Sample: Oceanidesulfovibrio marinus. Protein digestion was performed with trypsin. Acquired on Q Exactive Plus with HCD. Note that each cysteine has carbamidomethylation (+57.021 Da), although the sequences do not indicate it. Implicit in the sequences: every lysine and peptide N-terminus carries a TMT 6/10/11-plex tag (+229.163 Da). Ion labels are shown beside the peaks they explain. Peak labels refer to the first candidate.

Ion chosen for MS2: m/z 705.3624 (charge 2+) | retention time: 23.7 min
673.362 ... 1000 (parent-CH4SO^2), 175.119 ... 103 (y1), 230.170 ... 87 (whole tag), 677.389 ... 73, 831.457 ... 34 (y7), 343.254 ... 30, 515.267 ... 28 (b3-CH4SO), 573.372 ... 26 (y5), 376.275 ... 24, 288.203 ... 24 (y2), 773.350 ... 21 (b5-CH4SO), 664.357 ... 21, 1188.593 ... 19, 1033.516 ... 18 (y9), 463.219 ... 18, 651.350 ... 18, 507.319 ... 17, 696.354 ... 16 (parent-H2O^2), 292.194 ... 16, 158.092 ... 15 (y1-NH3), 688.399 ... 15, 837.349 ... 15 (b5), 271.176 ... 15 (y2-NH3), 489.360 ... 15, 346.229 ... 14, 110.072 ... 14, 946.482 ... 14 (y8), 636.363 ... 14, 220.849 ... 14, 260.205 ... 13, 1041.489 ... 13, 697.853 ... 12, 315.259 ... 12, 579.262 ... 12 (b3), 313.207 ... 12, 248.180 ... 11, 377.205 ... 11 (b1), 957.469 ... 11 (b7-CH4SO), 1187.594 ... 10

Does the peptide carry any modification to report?
Yes. Present: oxidation on M1.

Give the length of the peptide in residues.
10 residues in total.

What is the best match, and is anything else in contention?
M(ox)SDEELATLR
ID confidence: 99%
Runners-up: none

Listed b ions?
b1, b3 and b5.

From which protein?
Alkylhydroperoxidase family enzyme, contains CxxC motif (DQK91_15660, A0A6P1ZDI2), residues 93 to 102.